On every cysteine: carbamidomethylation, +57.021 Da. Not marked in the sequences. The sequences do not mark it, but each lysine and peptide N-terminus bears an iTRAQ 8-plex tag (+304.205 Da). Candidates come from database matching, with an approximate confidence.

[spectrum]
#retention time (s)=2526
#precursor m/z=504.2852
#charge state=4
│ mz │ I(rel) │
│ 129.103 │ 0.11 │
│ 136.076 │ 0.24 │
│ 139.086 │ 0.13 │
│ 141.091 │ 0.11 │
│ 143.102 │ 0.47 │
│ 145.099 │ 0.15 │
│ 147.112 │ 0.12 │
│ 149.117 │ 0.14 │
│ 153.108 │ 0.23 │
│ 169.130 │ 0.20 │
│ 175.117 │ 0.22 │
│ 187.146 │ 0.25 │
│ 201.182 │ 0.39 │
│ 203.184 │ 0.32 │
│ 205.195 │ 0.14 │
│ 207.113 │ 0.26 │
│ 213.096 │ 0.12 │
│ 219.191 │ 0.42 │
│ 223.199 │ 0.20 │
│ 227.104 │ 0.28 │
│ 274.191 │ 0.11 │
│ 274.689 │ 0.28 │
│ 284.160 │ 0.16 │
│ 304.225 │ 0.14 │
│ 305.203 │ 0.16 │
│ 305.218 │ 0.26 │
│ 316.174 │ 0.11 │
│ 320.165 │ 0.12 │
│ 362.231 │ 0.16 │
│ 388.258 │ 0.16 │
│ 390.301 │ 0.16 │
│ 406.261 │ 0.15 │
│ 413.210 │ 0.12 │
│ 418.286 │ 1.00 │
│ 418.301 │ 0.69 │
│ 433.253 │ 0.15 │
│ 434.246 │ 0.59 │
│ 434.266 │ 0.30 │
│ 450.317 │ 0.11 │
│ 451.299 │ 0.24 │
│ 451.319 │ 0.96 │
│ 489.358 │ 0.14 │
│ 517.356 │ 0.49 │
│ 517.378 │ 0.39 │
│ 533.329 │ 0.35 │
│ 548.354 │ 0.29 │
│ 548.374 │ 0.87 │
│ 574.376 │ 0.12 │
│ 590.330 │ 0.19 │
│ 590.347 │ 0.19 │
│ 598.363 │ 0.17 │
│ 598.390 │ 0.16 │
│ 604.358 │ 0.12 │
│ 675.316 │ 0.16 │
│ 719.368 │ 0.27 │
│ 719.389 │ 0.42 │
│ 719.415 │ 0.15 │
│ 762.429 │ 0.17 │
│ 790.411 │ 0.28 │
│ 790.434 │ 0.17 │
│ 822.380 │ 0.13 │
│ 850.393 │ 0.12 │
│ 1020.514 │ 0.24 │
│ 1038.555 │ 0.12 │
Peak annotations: y1+ +K = 451.319 | y2+ +P = 548.374 | y2++ = 274.689 | b2+ +EV = 533.329 | b3+ +G = 590.347 | b4+ +E = 719.389 | b5+ +A = 790.434 | b7+ +FT = 1038.555 | y8-NH3++ = 604.358 | b7-H2O+ = 1020.514 | a1+ = 406.261 | a5+ = 762.429 | internal-AFT = 320.165
Peptide call: EVGEAFTILSDPK - firm
Mods: only the fixed ones | Explained intensity: 26% | Source protein: J domain-containing protein (DNAJC7, A0ABI8A413) | Location: 414-426 | Precursor neutral mass: 2013.112 Da | Order not shown by the fragments: E1-V2, F6-T7, I8-D11

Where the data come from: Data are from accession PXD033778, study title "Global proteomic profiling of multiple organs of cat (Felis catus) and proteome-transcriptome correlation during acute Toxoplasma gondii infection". Species: Felis catus. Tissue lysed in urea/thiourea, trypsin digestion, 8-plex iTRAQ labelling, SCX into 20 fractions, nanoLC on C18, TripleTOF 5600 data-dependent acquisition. Enzyme used for proteolysis: trypsin. The mass spectrometer used for acquisition was TripleTOF 5600.